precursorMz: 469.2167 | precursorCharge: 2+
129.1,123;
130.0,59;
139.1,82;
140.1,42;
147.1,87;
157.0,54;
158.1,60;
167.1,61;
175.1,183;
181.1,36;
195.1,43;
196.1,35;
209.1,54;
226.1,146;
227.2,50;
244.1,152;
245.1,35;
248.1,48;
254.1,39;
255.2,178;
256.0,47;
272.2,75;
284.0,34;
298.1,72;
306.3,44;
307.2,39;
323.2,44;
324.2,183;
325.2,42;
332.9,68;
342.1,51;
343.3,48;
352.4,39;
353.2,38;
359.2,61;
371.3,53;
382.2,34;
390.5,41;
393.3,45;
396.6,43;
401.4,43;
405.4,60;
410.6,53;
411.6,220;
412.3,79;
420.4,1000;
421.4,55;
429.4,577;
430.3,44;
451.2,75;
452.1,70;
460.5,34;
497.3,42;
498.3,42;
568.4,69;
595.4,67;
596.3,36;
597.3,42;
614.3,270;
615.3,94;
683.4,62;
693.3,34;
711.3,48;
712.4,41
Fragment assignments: y1 +R = 175.1, y2 +P = 272.2, y3 +S = 359.2, y6 +PSA = 614.3, b2 +RS(+79.97) = 324.2, y1-NH3 = 158.1, y2-H2O = 254.1, y2-NH3 = 255.2, y4-H2O = 412.3, y6-NH3 = 597.3, y7-H3PO4 = 683.4, b2-H3PO4 = 226.1, b3-H3PO4 = 323.2, b6-H3PO4 = 568.4, a1 = 129.1, parent-H3PO4 2+ = 420.4, y6 13C = 615.3
Leading candidate: RS(+79.97)PSASPR (0.95)
Modifications: phosphorylation on S2 | Elemental formula: C34H61N14O15P | Calculated mass: 936.4178 Da | Explained intensity: 47% | Bond coverage: 4 of 7 | Protein match: Tau-tubulin kinase 2 (Ttbk2, Q3UVR3) | Observed mass: 936.419 Da | Order not fixed by the main ion series: R1-S2, P3-A5

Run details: The sample was taken from Mus musculus. Source instrument: Orbitrap Fusion Lumos. Fragment masses are of low resolution, good to about 0.5 m/z.